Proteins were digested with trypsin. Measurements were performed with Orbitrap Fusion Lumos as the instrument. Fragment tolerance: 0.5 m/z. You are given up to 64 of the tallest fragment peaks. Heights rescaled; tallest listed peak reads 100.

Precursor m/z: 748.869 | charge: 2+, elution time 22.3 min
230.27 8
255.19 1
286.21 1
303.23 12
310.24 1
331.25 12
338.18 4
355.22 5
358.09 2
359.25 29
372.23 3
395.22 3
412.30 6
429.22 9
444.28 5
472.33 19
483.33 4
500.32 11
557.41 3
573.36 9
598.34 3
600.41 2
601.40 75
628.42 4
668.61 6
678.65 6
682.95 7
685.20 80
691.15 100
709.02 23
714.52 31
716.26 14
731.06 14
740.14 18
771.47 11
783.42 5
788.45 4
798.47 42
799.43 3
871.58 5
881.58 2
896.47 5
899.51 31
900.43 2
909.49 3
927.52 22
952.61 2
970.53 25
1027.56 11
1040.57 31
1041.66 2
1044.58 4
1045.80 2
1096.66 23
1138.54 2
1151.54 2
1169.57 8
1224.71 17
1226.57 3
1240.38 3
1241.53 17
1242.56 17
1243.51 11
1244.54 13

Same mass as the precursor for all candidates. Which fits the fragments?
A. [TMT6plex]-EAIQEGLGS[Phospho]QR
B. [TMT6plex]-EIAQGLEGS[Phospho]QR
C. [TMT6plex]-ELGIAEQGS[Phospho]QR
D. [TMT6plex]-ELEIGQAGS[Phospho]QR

Which one? D, [TMT6plex]-ELEIGQAGS[Phospho]QR.

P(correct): 99%
Ion assignments: y2-17 (286.21), y2 (303.23), a1 (331.25), b1 (359.25), y3-98 (372.23), y4-98 (429.22), a2 (444.28), b2 (472.33), y5-98 (500.32), a3 (573.36), y5 (598.34), b3 (601.40), y6-98 (628.42), b4 (714.52), precursor-18(2+) (740.14), b5 (771.47), y7 (783.42), y8-98 (798.47), y8-98 isotope (799.43), a6 (871.58), b6-18 (881.58), y8 (896.47), b6 (899.51), b6 isotope (900.43), y9-98 (927.52), b7-18 (952.61), b7 (970.53), b8 (1027.56), y10-98 (1040.57), y10-98 isotope (1041.66), b9-98 (1096.66), y10 (1138.54), b10-98 (1224.71)